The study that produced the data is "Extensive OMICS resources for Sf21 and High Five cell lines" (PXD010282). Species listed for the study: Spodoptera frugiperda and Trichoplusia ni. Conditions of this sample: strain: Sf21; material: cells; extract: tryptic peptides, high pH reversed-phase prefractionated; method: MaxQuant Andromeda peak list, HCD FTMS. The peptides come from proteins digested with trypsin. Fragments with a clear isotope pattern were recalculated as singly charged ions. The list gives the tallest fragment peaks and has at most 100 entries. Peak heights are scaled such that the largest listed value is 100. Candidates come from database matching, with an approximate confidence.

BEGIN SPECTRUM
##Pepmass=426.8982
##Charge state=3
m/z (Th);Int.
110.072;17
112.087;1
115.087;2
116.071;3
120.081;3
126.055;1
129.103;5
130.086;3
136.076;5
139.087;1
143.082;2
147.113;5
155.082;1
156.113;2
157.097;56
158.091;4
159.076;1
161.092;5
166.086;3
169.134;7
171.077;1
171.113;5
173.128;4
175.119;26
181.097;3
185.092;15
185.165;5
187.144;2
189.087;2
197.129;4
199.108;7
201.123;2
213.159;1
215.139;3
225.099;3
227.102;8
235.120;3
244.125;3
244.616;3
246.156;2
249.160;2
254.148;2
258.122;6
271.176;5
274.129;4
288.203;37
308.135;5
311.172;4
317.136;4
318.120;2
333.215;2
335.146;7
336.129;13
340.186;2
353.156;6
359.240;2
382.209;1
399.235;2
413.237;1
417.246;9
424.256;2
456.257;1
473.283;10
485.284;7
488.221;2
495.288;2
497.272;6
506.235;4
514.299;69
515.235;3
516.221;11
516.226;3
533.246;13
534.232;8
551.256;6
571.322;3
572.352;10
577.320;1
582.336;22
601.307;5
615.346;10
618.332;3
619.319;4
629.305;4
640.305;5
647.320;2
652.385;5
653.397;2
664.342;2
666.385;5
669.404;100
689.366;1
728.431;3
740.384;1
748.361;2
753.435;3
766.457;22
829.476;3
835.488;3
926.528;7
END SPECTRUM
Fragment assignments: y1 at 175.119, y2 at 288.203, y3 at 417.246, y4 at 514.299, y5 at 615.346, y6 at 728.431, y7 at 829.476, y8 at 926.528, b3 at 353.156, b5 at 551.256, b6 at 664.342, y1-NH3 at 158.091, y2-NH3 at 271.176, y3-H2O at 399.235, y4-NH3 at 497.272, b3-H2O at 335.146, b3-NH3 at 336.129, b5-H2O at 533.246, b5-NH3 at 534.232, b6-NH3 at 647.320, b7-NH3 at 748.361, internal-PEI at 340.186, internal-PTIT at 413.237, immonium H at 110.072, immonium R-NH3 at 112.087
Candidates, best first:
1. QSHPTITPEIR (99%)
Formula: C55H91N17O18
Calculated mass: 1277.6728 Da
Matched intensity: 36%
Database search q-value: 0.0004
Observed mass: 1277.673 Da